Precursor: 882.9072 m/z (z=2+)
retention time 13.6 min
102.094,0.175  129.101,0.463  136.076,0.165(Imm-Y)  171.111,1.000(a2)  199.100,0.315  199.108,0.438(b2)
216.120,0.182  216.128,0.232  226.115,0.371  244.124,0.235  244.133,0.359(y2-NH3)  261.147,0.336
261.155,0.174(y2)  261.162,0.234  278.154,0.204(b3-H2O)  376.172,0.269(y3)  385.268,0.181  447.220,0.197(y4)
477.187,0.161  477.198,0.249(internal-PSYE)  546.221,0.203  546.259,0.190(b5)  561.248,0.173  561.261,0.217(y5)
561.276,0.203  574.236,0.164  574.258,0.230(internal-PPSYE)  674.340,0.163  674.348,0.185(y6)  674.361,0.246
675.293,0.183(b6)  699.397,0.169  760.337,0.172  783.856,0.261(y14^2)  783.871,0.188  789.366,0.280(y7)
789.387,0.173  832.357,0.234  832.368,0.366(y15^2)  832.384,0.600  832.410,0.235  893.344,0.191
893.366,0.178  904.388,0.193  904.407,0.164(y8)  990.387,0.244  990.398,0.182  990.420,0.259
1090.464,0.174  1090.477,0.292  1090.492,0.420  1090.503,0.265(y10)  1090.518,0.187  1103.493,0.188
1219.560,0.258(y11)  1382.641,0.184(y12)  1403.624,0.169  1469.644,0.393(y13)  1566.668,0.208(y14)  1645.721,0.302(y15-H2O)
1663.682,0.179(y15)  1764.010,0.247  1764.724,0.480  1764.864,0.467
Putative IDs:
1. TPPSYESVDDINADKN | 99%
Modifications: none | Formula: C74H113N19O31 | Precursor error: +8.4 ppm | Protein: IST1 homolog (IST1, P53990) | Location: 276-291 | Observed mass: 1763.800 Da | Residues whose order the peaks leave open: S7-V8, K15-N16

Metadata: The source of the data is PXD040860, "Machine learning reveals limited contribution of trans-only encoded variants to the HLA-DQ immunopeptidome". Sample species: Homo sapiens. Digestion protocol: none (no protease). Run on TripleTOF 5600.